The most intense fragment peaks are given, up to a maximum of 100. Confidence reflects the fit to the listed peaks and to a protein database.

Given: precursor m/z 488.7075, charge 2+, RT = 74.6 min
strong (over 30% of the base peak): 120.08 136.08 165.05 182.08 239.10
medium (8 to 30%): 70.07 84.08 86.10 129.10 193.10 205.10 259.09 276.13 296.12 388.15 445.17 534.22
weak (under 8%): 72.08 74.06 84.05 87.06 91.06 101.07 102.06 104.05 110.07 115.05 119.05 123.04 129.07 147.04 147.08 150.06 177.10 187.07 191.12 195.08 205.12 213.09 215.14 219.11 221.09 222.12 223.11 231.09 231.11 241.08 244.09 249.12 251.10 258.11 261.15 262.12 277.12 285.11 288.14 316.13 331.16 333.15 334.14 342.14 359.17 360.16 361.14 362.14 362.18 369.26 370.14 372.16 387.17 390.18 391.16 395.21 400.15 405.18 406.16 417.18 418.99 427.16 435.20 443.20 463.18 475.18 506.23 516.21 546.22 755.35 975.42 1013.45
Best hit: EEFGAFGGY, near certain
Elemental formula: C46H57N9O15 | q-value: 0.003 | Organism: Homo sapiens | Observed mass: 975.400 Da | Residues whose order the peaks leave open: none
Peak assignments: y(1) 182.08 | y(2) 239.10 | y(3) 296.12 | y(4) 443.20 | b(2) 259.09 | b(3) 406.16 | b(4) 463.18 | b(5) 534.22 | y(2)-H2O 221.09 | b(2)-H2O 241.08 | b(3)-H2O 388.15 | b(4)-H2O 445.17 | b(5)-H2O 516.21 | a(1) 102.06 | a(2) 231.09 | a(5) 506.23 | internal GG-CO 87.06 | internal GA-CO 101.07 | internal GG 115.05 | internal GA 129.07 | internal FG-CO 177.10 | internal AF-CO 191.12 | internal FG 205.10 | internal AF 219.11 | internal EF-CO 249.12 | internal FGG 262.12 | internal FGA 276.13 | internal EF 277.12 | internal EFG-H2O 316.13 | internal GAFG 333.15 | internal EFG 334.14 | internal EFGA 405.18 | immonium E-H2O 84.05 | immonium F 120.08 | immonium Y 136.08

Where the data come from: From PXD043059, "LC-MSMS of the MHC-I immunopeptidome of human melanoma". Sample organism: Homo sapiens. Sample details: extract: MHC class I immunoprecipitated peptides. Digestion enzyme: none used. The instrument used was orbitrap.